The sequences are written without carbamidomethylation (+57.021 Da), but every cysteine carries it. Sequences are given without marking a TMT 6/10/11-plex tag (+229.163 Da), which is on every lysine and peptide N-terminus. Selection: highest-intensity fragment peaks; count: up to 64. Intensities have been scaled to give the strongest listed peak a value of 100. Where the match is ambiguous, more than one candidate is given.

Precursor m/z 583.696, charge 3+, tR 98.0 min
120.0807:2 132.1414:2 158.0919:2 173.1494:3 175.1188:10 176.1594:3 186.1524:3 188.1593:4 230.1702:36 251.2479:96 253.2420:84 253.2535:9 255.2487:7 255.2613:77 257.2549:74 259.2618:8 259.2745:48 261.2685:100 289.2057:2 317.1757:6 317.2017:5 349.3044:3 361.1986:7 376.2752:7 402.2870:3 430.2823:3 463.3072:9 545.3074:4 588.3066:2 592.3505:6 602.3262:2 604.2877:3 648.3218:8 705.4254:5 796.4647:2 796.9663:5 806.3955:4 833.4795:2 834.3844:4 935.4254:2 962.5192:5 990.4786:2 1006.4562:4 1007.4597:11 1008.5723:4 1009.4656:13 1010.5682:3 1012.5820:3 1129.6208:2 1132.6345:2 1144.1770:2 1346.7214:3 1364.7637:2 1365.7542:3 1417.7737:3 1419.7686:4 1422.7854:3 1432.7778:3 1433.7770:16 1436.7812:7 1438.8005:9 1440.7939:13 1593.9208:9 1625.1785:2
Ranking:
#1 SLKEQLESK, fairly high
Theoretical neutral mass: 1748.0652 Da | Cleavages seen: 8 of 8 | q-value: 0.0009 | Protein: Coiled-coil domain-containing protein 170 (MGAL_10B083858, A0A8B6BSQ3) | Measured neutral mass: 1748.066 Da
Peak assignments: 230.17 -> tag ion | 289.21 -> a1 | 317.20 -> b1 | 376.28 -> y1 | 402.29 -> a2 | 430.28 -> b2 | 463.31 -> y2 | 592.35 -> y3 | 705.43 -> y4 | 833.48 -> y5 | 962.52 -> y6

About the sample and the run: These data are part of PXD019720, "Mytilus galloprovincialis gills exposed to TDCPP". The sample under study is from Mytilus galloprovincialis. Sample details: run type: fraction series; material: gills; mixed conditions: control, solvent control (acetone) and TDCPP 10 µg/L at 7 and 28 days; extract: high pH reversed-phase peptide fraction; fraction: fraction 5. The peptides come from proteins digested with trypsin. Instrument: LTQ Orbitrap Elite.